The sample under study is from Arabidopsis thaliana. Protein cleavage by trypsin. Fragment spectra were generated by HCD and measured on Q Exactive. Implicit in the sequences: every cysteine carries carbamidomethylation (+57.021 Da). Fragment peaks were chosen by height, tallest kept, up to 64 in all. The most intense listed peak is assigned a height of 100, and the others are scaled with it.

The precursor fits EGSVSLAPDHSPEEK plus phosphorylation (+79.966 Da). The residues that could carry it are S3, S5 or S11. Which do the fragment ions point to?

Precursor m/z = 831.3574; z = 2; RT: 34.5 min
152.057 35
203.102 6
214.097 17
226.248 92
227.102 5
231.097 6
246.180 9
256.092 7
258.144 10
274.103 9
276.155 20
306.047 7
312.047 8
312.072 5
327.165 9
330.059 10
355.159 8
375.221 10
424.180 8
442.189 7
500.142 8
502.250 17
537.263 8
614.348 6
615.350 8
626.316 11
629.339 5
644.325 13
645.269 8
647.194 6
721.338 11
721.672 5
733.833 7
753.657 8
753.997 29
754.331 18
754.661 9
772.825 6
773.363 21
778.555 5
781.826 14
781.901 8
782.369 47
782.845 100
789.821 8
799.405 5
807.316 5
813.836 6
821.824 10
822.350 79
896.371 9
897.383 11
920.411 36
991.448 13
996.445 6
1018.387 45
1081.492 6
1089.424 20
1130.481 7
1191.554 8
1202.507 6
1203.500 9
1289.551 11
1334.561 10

Modified at S11: EGSVSLAPDHS[Phospho]PEEK. The modification must be on S11, not on S5, to fit b7 at 644.325, y8 at 1018.387 and y9 at 1089.424. There is a fit between b7 at 644.325, y8 at 1018.387 and y9 at 1089.424 and S11, and none between b7 at 644.325, y8 at 1018.387 and y9 at 1089.424 and S3.

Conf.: high
Fragment matches: 256.092 is b3-18 | 258.144 is y2-18 | 274.103 is b3 | 276.155 is y2 | 355.159 is b4-18 | 442.189 is b5-18 | 502.250 is y4 | 626.316 is b7-18 | 644.325 is b7 | 645.269 is y11^2+ | 782.369 is precursor-98^2+ | 822.350 is precursor-18^2+ | 920.411 is y8-98 | 991.448 is y9-98 | 1018.387 is y8 | 1089.424 is y9 | 1191.554 is y11-98 | 1202.507 is y10 | 1203.500 is y10 iso1 | 1289.551 is y11